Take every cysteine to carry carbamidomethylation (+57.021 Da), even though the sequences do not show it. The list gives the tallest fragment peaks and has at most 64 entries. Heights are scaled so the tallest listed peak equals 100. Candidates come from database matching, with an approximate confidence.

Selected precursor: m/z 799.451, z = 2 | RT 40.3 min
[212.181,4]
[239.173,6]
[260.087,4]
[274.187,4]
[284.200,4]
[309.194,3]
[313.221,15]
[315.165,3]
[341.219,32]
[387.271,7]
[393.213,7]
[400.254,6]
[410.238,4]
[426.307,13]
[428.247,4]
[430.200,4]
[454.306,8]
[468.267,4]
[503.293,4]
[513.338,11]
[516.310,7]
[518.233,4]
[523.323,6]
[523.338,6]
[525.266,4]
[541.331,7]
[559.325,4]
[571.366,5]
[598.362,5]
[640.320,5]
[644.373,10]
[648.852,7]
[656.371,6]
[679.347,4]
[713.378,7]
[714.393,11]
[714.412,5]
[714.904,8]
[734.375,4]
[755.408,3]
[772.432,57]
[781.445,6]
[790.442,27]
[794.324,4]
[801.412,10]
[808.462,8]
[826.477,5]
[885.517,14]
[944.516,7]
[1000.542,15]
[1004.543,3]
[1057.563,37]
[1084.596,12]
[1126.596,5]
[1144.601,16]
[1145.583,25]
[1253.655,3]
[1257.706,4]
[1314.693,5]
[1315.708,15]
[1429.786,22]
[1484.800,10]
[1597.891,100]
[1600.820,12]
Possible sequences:
1. LGLGLSGDLGAQEIVR - secure
Chemical formula: C69H120N20O23; Share of listed intensity explained: 68%; Bonds covered: 13 of 15; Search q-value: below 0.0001; Taxon: Caulobacter vibrioides
Annotated peaks:
[212.181,4] ?
[239.173,6] ?
[260.087,4] internal SGD
[274.187,4] y2
[284.200,4] b3
[309.194,3] ?
[313.221,15] a4
[315.165,3] internal GLSG
[341.219,32] b4
[387.271,7] y3
[393.213,7] ?
[400.254,6] ?
[410.238,4] ?
[426.307,13] a5
[428.247,4] ?
[430.200,4] ?
[454.306,8] b5
[468.267,4] ?
[503.293,4] ?
[513.338,11] a6
[516.310,7] y4
[518.233,4] ?
[523.323,6] b6-H2O
[523.338,6] ?
[525.266,4] ?
[541.331,7] b6
[559.325,4] ?
[571.366,5] ?
[598.362,5] b7
[640.320,5] ?
[644.373,10] y5
[648.852,7] y13-H2O++
[656.371,6] ?
[679.347,4] ?
[713.378,7] b8
[714.393,11] y14++
[714.412,5] ?
[714.904,8] ?
[734.375,4] ?
[755.408,3] y7-NH3
[772.432,57] y7
[781.445,6] ?
[790.442,27] p-H2O++
[794.324,4] ?
[801.412,10] ?
[808.462,8] b9-H2O
[826.477,5] b9
[885.517,14] y8
[944.516,7] ?
[1000.542,15] y9
[1004.543,3] ?
[1057.563,37] y10
[1084.596,12] ?
[1126.596,5] y11-H2O
[1144.601,16] y11
[1145.583,25] ?
[1253.655,3] ?
[1257.706,4] ?
[1314.693,5] y13
[1315.708,15] ?
[1429.786,22] ?
[1484.800,10] y15
[1597.891,100] p
[1600.820,12] ?

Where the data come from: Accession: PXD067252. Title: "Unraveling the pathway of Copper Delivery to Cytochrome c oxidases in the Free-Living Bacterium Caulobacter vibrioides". Sample source (organism): Caulobacter vibrioides NA1000. The study examines how Caulobacter vibrioides delivers copper to its aa3-type and cbb3-type cytochrome c oxidases, including the roles of the FixI ATPase, the PccA chaperone, CtaG and the outer membrane receptor TccA. Label-free proteomics compared whole-cell proteomes of wild type and Cu-trafficking or oxidase mutants, and of cells grown aerobically or microaerobically in PYE medium. Experimental condition: strain: NA1000; material: whole cells. Protease: trypsin. The instrument used was timsTOF Pro.